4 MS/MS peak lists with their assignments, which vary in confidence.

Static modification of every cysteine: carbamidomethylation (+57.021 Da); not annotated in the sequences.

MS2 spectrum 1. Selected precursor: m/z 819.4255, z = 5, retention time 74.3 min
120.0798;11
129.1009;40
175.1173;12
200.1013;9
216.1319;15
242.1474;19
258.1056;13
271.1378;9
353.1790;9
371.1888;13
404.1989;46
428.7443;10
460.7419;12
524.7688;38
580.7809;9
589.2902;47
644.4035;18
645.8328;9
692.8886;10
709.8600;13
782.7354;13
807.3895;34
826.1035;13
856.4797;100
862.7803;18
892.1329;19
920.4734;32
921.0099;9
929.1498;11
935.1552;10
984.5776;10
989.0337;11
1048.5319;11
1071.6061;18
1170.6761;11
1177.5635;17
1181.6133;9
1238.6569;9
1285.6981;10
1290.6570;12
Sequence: (+42.01)-KLHEEEIQELQAQIQEQHVQIDVDVSKPDLTAALR [probable]
PTMs: acetylation on the N-terminus
Molecular formula: C177H290N50O61
Matched intensity: 36%
Observed mass: 4092.091 Da
Peak annotations: 175.1173 = y1, 353.1790 = int(EIQ-H2O), 371.1888 = int(EIQ), 428.7443 = y8^2, 580.7809 = b9-H2O^2, 644.4035 = y6, 692.8886 = y13^2, 856.4797 = y8, 892.1329 = y24^3, 984.5776 = y9, 989.0337 = y18^2, 1071.6061 = y10, 1170.6761 = y11, 1181.6133 = y21^2, 1285.6981 = y12

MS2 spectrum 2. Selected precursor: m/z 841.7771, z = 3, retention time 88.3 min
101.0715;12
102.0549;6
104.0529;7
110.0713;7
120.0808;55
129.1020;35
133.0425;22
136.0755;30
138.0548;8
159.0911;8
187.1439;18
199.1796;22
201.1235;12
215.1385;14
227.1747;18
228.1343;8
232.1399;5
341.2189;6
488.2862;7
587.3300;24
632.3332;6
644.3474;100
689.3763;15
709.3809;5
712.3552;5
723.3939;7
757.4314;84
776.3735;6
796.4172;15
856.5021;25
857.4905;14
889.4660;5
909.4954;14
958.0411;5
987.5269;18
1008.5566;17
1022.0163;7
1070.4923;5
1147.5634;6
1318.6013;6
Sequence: IINFIKFDTGNLCMVIGGANLGR [secure]
PTMs: only the fixed ones
Molecular formula: C112H183N31O31S2
Matched intensity: 60%
Observed mass: 2522.309 Da
Peak annotations: 104.0529 = imm(M), 120.0808 = imm(F), 133.0425 = imm(C(cam)), 199.1796 = a2, 227.1747 = b2, 228.1343 = int(IN), 232.1399 = y2, 341.2189 = b3, 488.2862 = b4, 587.3300 = y6, 632.3332 = b11^2, 644.3474 = y7, 757.4314 = y8, 856.5021 = y9, 987.5269 = y10, 1147.5634 = y11

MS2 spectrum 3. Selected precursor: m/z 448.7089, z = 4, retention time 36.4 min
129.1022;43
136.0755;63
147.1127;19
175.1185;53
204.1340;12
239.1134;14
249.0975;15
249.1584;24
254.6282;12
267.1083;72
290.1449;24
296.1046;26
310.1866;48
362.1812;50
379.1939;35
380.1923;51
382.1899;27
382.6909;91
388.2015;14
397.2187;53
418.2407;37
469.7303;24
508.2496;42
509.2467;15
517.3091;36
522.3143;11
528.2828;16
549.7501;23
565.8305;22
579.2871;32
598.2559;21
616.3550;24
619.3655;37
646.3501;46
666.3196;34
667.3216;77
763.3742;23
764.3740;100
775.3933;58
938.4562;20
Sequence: HELQANCYEEVKDR selected as M+1 [probable]
PTMs: only the fixed ones
Molecular formula: C74H115N23O27S
Matched intensity: 52%
Observed mass: 1790.806 Da (M+1 peak)
Peak annotations: 136.0755 = imm(Y), 175.1185 = y1, 239.1134 = a2, 249.0975 = b2-H2O, 254.6282 = b4^2, 267.1083 = b2, 290.1449 = y2, 362.1812 = b3-H2O, 379.1939 = y6-H2O^2, 380.1923 = b3, 388.2015 = y6^2, 418.2407 = y3, 469.7303 = y7^2, 508.2496 = b4, 517.3091 = y4, 549.7501 = y8^2, 579.2871 = b5, 598.2559 = y9-NH3^2, 646.3501 = y5, 775.3933 = y6, 938.4562 = y7

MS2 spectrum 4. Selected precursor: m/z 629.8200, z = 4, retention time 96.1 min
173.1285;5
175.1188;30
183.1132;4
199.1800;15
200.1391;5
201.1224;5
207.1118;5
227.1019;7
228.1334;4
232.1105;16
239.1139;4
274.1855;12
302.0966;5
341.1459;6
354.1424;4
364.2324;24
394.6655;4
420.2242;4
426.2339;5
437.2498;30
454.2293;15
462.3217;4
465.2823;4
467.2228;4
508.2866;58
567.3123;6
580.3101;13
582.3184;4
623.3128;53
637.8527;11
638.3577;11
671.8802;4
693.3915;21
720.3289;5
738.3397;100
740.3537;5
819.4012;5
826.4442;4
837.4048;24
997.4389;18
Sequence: IIHTDIKPEN(+0.98)ILMCVDDAYVR [favoured]; else IIHTDIKPENILMCVDDAYVR selected as M+1 [outside chance]
Observed mass: 2515.251 Da
Peak annotations for the leading candidate: 175.1188 = y1, 199.1800 = a2, 227.1019 = int(PE), 239.1139 = int(HT), 274.1855 = y2, 302.0966 = int(DDA), 354.1424 = int(HTD), 364.2324 = b3, 420.2242 = y3-NH3, 437.2498 = y3, 465.2823 = b4, 467.2228 = int(IHTD), 508.2866 = y4, 580.3101 = b5, 623.3128 = y5, 693.3915 = b6, 720.3289 = y6-H2O, 738.3397 = y6, 819.4012 = y7-H2O, 837.4048 = y7, 997.4389 = y8

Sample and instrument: The specimen is from Homo sapiens. The peptides come from proteins digested with trypsin. The fragmentation method was HCD.